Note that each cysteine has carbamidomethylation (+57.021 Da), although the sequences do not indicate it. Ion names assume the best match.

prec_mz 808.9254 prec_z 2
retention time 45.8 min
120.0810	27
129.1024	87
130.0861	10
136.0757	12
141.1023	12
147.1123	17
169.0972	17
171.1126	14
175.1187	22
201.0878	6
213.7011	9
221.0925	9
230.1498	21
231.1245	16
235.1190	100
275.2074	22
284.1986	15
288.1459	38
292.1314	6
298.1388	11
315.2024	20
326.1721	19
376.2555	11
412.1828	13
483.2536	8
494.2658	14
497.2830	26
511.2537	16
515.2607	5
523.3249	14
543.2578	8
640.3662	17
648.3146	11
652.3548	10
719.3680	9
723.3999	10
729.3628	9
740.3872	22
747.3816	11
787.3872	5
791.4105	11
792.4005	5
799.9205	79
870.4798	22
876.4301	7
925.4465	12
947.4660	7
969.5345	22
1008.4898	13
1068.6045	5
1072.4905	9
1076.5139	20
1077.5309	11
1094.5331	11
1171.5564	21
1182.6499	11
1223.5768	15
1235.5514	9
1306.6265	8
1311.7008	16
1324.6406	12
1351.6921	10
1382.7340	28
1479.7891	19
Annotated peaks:
120.0810 → imm(F)
129.1024 → y1-H2O
130.0861 → y1-NH3
141.1023 → PA-CO internal
147.1123 → y1
169.0972 → PA internal
201.0878 → AE internal
230.1498 → TK internal
235.1190 → b2
275.2074 → y2
288.1459 → b3-H2O
298.1388 → PAE internal
376.2555 → y3
412.1828 → PAEN internal
483.2536 → b9++
511.2537 → PAENV internal
523.3249 → y4
648.3146 → b6
652.3548 → y5
723.3999 → y6
729.3628 → b7-H2O
740.3872 → y13++
747.3816 → b7
799.9205 → parent-H2O++
870.4798 → y7
876.4301 → b8-H2O
947.4660 → b9-H2O
969.5345 → y8
1068.6045 → y9
1076.5139 → b10-H2O
1094.5331 → b10
1182.6499 → y10
1223.5768 → b11-H2O
1311.7008 → y11
1324.6406 → b12-H2O
1382.7340 → y12
1479.7891 → y13
Proposed peptide: HPAENVVFAEFTKK
Reliability: near certain, 99%
Alternative assignments: none
Modifications: none
Monoisotopic mass: 1615.8358 Da
Precursor error: +0.3 ppm
Bonds covered: 13 of 13
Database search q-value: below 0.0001
Organism: Dreissena polymorpha
Order taken from the database: none
Further peaks fit a co-eluting peptide: VALVYGQM[Oxidation]NEPPGAR [z=2] - b2 171.1126, y1 175.1187, b3 284.1986, y5 497.2830, y10 1072.4905, y11 1235.5514

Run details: organism=Dreissena polymorpha. Cleaved with trypsin. Mass spectrometer used: Q Exactive.